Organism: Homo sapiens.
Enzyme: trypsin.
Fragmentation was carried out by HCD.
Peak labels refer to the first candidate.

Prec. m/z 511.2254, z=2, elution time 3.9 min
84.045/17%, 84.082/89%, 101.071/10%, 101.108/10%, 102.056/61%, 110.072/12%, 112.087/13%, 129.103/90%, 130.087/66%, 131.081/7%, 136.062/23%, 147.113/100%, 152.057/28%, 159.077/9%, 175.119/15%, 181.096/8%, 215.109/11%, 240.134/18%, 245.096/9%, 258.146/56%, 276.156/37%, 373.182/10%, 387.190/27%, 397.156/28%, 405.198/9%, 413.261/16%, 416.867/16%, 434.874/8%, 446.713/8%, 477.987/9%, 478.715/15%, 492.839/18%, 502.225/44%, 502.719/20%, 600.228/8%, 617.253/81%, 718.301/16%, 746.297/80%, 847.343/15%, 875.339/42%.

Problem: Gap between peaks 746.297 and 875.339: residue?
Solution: The two peaks differ by 129.042; this matches glutamate (E), residue mass 129.043.

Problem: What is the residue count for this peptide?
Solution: 8 residues in total.

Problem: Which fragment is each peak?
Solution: [(147.113, "y1 +K"), (276.156, "y2 +E"), (405.198, "y3 +E"), (373.182, "b3 +RSE"), (502.225, "b4 +E"), (617.253, "b5 +D"), (746.297, "b6 +E"), (875.339, "b7 +E"), (129.103, "y1-H2O"), (130.087, "y1-NH3"), (258.146, "y2-H2O"), (387.190, "y3-H2O"), (600.228, "b5-NH3"), (718.301, "a6"), (847.343, "a7"), (84.045, "imm. E-H2O"), (84.082, "imm. K-NH3"), (101.108, "imm. K"), (102.056, "imm. E"), (112.087, "imm. R-NH3")]

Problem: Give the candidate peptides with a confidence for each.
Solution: {"RSEEDEEK": "95%"}

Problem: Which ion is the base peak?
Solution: mz=147.113; ion=y1; description=the last residue (K), charge 1+

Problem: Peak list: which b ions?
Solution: b3, b4, b5, b6 and b7.

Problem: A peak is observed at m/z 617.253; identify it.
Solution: The peak at m/z 617.253 is b5: the first 5 residues (RSEED), charge 1+.

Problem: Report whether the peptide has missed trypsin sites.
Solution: Missed sites: 1, after R1.